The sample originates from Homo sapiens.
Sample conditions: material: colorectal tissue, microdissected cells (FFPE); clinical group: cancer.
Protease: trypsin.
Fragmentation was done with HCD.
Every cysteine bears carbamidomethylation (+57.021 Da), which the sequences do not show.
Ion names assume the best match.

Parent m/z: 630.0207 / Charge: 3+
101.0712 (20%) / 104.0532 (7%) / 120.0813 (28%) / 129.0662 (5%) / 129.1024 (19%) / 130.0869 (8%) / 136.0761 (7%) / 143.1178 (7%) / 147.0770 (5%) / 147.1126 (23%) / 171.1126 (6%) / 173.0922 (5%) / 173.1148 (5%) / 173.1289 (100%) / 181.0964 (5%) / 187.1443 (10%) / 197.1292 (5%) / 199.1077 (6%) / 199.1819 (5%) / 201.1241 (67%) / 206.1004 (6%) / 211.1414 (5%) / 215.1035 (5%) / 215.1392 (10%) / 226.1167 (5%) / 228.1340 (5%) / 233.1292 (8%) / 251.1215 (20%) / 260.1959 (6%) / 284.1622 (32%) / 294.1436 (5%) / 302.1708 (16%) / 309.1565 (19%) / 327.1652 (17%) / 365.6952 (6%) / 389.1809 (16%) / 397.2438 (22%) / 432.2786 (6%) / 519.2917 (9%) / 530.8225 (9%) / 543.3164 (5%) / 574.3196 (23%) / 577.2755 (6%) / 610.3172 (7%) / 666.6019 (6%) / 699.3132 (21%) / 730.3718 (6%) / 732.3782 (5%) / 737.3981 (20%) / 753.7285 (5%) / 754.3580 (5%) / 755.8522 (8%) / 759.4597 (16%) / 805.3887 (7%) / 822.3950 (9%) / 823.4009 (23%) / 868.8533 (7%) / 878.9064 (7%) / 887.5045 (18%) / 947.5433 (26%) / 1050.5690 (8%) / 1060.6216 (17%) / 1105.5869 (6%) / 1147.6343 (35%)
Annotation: 101.0712 imm(Q), 129.1024 y1-18, 130.0869 y1-17, 136.0761 imm(Y), 147.1126 y1, 171.1126 int. PT-28, 173.0922 int. TA, 173.1289 a2, 181.0964 int. PT-18, 187.1443 int. TI-28, 197.1292 int. TI-18, 199.1077 int. PT, 201.1241 b2, 211.1414 int. IP, 215.1392 int. TI, 226.1167 int. QP, 260.1959 y2, 284.1622 b3-18, 302.1708 b3, 309.1565 int. PTQ-18, 327.1652 int. PTQ, 389.1809 int. QPY, 397.2438 b4-18, 432.2786 y4, 574.3196 y10^2, 737.3981 y13^2, 759.4597 y7, 887.5045 y8, 1050.5690 y9, 1147.6343 y10
Shortlist:
  TVTIPTQPYQDIVTALK | secure
Formula: C86H142N20O27 | Calculated mass: 1887.0353 Da | Error: +2.6 ppm | Backbone bonds with an ion: 10 of 16